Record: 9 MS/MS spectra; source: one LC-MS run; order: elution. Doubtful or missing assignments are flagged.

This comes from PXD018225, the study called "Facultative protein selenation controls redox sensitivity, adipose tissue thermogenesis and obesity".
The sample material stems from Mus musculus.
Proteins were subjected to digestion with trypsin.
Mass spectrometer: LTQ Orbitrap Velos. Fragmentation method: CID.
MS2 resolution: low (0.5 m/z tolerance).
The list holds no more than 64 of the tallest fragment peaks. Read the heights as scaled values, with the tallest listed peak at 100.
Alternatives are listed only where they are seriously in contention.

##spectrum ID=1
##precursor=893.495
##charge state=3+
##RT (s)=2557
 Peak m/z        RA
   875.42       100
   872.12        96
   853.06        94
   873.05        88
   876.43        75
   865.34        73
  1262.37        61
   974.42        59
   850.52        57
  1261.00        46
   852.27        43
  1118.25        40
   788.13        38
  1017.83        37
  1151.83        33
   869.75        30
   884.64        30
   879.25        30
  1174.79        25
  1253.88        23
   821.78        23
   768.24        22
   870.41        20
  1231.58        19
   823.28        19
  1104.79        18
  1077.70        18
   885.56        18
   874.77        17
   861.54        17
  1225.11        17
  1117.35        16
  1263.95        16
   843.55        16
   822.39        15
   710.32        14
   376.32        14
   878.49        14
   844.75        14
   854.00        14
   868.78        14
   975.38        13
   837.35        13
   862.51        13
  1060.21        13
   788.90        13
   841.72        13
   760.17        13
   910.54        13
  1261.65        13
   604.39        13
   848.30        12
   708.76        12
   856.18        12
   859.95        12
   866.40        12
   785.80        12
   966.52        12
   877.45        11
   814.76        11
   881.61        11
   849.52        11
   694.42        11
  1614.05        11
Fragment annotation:
376.32  y1
1262.37  y10
710.32  y11 2+
788.13  y13 2+
852.27  y14 2+
1017.83  y17 2+
1117.35  y19 2+
708.76  b11 2+
1151.83  b20 2+
843.55  y14-H2O 2+
974.42  b7 or y16 2+
Rank 1: (tmt)-TITVSQDEGVRPSTTMQGLAK(tmt) isolated at M+1 (confidence 30%); else (tmt)-TITVSQDEGVRPSTTMQ(deam)GLAK(tmt) (confidence 25%); else (tmt)-TITVSQ(deam)DEGVRPSTTMQGLAK(tmt) (confidence 20%); else anything else (confidence 25%)

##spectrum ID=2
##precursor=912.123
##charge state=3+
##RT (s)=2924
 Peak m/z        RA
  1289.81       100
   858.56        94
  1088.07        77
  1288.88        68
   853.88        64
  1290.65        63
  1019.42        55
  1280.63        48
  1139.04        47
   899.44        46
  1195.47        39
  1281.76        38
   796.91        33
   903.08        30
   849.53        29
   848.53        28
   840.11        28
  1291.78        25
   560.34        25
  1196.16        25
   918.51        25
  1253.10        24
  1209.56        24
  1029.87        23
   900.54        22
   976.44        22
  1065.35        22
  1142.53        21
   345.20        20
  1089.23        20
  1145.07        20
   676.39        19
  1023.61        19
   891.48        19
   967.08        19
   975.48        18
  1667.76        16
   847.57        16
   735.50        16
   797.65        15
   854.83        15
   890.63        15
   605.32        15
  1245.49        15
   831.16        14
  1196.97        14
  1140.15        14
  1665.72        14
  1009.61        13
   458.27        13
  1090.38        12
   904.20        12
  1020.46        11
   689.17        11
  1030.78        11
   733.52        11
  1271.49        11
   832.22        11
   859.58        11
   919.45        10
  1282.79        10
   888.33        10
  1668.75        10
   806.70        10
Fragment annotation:
560.34  y5
899.44  y8
1142.53  y10
1271.49  y11
858.56  y13 2+
1029.87  y16 2+
1065.35  y17 2+
1139.04  y18 2+
1195.47  y19 2+
345.20  b1
458.27  b2
605.32  b3
676.39  b4
1019.42  b7
796.91  b10 2+
853.88  b11 2+
918.51  b12 2+
967.08  b13 2+
1023.61  b14 2+
1088.07  b15 2+
1145.07  b16 2+
1209.56  b17 2+
1245.49  b18 2+
1280.63  b19 2+
849.53  y13-H2O 2+
689.17  y6 or b8 2+
900.54  y8 isotope
1020.46  b7 isotope
Rank 1: (tmt)-DIFAMD(-h2o)DK(tmt)SENEPIENEAAR (confidence 60%); else (tmt)-DIFAMDD(-h2o)K(tmt)SENEPIENEAAR (confidence 25%); else anything else (confidence 15%)
Localization is not certain.

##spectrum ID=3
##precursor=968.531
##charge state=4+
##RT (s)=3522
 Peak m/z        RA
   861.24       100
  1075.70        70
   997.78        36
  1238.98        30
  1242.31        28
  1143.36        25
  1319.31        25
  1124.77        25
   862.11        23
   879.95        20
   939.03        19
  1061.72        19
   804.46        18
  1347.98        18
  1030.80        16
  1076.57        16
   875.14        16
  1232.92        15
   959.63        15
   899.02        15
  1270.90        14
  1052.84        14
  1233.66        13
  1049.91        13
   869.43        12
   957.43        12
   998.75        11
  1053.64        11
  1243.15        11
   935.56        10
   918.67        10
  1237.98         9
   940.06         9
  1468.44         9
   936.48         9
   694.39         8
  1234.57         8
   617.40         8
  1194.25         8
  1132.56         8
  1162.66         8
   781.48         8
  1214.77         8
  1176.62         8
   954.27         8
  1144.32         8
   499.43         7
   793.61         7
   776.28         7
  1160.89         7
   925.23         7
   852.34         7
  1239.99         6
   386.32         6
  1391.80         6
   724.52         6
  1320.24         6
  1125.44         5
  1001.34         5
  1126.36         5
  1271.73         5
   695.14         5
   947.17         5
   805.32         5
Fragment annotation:
869.43  y8
776.28  y14 2+
804.46  y15 2+
861.24  y16 2+
954.27  y18 2+
997.78  y19 2+
1143.36  y21 2+
1242.31  y23 2+
1270.90  y24 2+
1319.31  y25 2+
879.95  y25 3+
1347.98  y26 2+
899.02  y26 3+
947.17  y28 3+
1468.44  y29 2+
1030.80  y31 3+
1049.91  y32 3+
1124.77  y35 3+
1162.66  y36 3+
386.32  b1
499.43  b2
724.52  b5
781.48  b6
935.56  b8
1176.62  b11
1233.66  b12
617.40  b12 2+
694.39  b14 2+
793.61  b16 2+
875.14  b17 2+
939.03  b18 2+
1075.70  b21 2+
1132.56  b22 2+
1160.89  b23 2+
1001.34  b29 3+
918.67  y17 2+ or b8-NH3
1052.84  b31 3+ or y20-H2O 2+
1061.72  y20 2+ or a10
1234.57  b12 isotope
Rank 1: (tmt)-RIPGAGPGPGSGPGPTYQSADLGPTLLTRPGQPTLTR isolated at M+1 (confidence 90%)

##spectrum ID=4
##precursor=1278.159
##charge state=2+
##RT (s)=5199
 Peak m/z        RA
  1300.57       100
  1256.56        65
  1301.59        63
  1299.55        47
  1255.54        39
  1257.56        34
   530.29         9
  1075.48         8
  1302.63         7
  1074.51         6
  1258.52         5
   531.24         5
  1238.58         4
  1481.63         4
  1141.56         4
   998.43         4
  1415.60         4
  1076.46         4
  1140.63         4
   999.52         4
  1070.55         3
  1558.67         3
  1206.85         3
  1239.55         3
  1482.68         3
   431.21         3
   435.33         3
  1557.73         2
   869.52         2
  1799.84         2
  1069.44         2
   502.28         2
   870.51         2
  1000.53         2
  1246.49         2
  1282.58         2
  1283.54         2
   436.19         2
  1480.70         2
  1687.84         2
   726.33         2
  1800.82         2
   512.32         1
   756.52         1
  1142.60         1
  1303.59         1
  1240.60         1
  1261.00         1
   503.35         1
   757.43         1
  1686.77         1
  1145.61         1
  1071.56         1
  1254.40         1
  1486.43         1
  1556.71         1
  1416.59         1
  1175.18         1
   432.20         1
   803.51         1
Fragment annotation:
435.33  y3
1074.51  y10
1299.55  y13
431.21  b2
530.29  b3
869.52  b6
998.43  b7
1069.44  b8
1140.63  b9
1255.54  b10
1480.70  b13
1238.58  b10-NH3
502.28  a3
432.20  b2 isotope
1239.55  b10-NH3 isotope
Rank 1: (tmt)-NSVPELEAADPGAPSSGPVDLFR isolated at M+1 (confidence 95%)

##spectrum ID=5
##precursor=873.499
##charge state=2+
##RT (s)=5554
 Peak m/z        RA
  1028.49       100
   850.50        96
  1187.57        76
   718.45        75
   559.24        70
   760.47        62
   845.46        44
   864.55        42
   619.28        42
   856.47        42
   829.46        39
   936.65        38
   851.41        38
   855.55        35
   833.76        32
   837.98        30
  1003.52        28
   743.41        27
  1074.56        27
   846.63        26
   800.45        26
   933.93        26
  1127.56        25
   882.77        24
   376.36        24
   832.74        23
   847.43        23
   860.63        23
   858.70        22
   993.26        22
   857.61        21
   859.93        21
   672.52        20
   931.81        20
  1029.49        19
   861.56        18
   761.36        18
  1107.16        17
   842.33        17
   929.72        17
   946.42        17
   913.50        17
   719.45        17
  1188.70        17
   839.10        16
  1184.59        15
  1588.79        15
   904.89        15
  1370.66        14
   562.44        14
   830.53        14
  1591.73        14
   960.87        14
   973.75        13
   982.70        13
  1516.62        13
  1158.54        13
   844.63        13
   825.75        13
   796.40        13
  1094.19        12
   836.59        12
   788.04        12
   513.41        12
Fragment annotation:
376.36  y1
562.44  y2
619.28  y3
718.45  y4
946.42  y6
1003.52  y7
1074.56  y8
1187.57  y9
559.24  b3
743.41  b5
800.45  b6
913.50  b7
1028.49  b8
1127.56  b9
1184.59  b10
1370.66  b11
864.55  p-H2O 2+
719.45  y4 isotope
1029.49  b8 isotope
1188.70  y9 isotope
Rank 1: (tmt)-VS(fo)DLAGLDVGWK(tmt) (confidence 85%); else anything else (confidence 15%)

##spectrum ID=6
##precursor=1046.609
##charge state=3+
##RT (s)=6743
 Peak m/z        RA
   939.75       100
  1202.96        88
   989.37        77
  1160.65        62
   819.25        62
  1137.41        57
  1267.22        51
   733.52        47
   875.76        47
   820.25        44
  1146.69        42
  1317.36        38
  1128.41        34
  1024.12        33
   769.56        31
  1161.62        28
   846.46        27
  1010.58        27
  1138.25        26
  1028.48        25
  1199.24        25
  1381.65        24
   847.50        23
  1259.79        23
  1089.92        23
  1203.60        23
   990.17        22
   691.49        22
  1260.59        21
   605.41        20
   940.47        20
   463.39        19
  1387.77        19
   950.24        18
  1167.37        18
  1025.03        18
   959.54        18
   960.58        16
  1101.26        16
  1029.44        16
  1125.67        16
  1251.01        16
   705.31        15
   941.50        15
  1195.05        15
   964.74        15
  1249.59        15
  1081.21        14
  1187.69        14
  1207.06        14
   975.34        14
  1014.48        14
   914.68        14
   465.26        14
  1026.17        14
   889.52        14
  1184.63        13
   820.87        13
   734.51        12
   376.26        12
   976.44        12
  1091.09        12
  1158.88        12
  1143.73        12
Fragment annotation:
376.26  y1
605.41  y3
733.52  y4
846.46  y5
959.54  y6
1160.65  y8
1259.79  y9
1387.77  y10
705.31  b11 2+
819.25  b13 2+
875.76  b14 2+
940.47  b15 2+
989.37  b16 2+
1146.69  b19 2+
1202.96  b20 2+
1267.22  b21 2+
1143.73  y8-NH3
1081.21  b18-H2O 2+
1010.58  a8
1381.65  b23 2+ or a11
734.51  y4 isotope
1161.62  y8 isotope
Rank 1: (tmt)-LTPR(cit)PTAAELEEVLQVNSLIQTQK(tmt) (confidence 50%); else (tmt)-LTPRPTAAELEEVLQVNSLIQTQK(tmt) isolated at M+1 (confidence 20%); else (tmt)-LTPRPTAAELEEVLQ(deam)VNSLIQTQK(tmt) (confidence 10%); else anything else (confidence 20%)

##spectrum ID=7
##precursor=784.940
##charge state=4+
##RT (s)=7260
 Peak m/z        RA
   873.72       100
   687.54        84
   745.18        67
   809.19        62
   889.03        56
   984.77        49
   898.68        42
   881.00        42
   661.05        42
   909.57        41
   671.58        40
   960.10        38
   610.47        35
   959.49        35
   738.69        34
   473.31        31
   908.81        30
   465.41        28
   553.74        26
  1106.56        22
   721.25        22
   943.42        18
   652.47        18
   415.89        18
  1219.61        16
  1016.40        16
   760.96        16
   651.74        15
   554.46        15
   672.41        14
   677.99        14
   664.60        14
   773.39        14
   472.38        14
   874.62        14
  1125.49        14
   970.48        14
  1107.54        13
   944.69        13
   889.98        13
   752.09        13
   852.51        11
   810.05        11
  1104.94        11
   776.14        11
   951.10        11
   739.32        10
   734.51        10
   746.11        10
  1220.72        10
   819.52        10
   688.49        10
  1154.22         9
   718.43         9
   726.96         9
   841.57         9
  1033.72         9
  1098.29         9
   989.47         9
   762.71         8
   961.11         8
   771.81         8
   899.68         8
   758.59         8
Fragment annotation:
473.31  y2
415.89  y3 2+
465.41  y4 2+
671.58  y7 2+
809.19  y9 2+
873.72  y10 2+
908.81  y11 2+
959.49  y12 2+
1016.40  y13 2+
677.99  y13 3+
773.39  b5
943.42  b7
1106.56  b8
1219.61  b9
661.05  b10 2+
760.96  b12 2+
898.68  b14 2+
1154.22  b18 2+
687.54  b11-H2O 2+
752.09  b12-H2O 2+
745.18  y8 2+ or y15-H2O 3+
1107.54  b8 isotope
1220.72  b9 isotope
Rank 1: (tmt)-ETAIELGYLTAEQFD(-h2o)EWVK(tmt)PK(tmt) (confidence 55%); else (tmt)-ETAIELGYLTAEQFDE(-h2o)WVK(tmt)PK(tmt) (confidence 35%)
Localization is not certain.

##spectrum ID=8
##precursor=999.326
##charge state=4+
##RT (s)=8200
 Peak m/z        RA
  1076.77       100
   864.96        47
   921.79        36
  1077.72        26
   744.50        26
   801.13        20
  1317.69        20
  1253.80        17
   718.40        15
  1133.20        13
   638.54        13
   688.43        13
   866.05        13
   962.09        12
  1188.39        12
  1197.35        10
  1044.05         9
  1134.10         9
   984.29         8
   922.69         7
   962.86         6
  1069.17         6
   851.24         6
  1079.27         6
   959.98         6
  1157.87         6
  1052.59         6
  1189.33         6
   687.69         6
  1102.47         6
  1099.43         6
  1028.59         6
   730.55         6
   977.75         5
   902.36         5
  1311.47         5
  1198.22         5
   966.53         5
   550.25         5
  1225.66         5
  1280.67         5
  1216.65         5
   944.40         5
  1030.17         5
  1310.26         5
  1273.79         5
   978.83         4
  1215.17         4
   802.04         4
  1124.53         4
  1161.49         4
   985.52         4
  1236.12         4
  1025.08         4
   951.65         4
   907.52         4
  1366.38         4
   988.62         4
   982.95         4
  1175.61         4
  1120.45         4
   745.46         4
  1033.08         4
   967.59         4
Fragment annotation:
1076.77  y16 2+
718.40  y16 3+
1133.20  y17 2+
1197.35  y18 2+
1253.80  y19 2+
1310.26  y20 2+
688.43  b2
638.54  b7 2+
744.50  b9 2+
801.13  b10 2+
864.96  b11 2+
921.79  b12 2+
1188.39  y18-H2O 2+
Rank 1: (tmt)-TK(tmt)PQSFQVILQLPPQQLGAVFDK(tmt)C(nem)PELR isolated at M+1 (confidence 90%)

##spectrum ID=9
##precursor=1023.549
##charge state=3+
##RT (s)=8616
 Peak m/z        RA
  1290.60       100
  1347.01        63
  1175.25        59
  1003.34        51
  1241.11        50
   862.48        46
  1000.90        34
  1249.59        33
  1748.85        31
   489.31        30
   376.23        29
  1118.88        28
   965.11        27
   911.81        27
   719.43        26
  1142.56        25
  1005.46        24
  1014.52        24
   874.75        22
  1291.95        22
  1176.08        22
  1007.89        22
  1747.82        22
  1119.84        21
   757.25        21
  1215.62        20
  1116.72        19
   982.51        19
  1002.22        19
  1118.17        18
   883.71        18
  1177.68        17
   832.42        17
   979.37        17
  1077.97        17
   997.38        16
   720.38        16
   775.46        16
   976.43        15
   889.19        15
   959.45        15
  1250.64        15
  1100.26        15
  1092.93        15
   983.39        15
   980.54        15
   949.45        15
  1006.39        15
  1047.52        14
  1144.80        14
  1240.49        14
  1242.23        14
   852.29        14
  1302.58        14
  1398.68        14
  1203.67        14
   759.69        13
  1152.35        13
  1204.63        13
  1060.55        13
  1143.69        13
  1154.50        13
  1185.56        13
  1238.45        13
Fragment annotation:
376.23  y1
489.31  y2
719.43  y4
832.42  y5
1302.58  y9
775.46  b6
862.48  b7
959.45  b8
1203.67  b10
883.71  b15 2+
1118.88  b19 2+
1175.25  b20 2+
1240.49  b21 2+
1290.60  b22 2+
1347.01  b23 2+
757.25  b6-H2O
1185.56  b10-H2O
1747.82  b15-H2O
1204.63  b10 isotope
Rank 1: (tmt)-GSAMQASPLMFTDQAQQDVIMVLK(tmt) isolated at M+1 (confidence 75%); else (tmt)-GSAMQASPLMFTDQAQQ(deam)DVIMVLK(tmt) (confidence 10%); else (tmt)-GSAMQASPLMFTDQ(deam)AQQDVIMVLK(tmt) (confidence 5%); else anything else (confidence 10%)
Deamidation and a 13C precursor both add about 1 Da.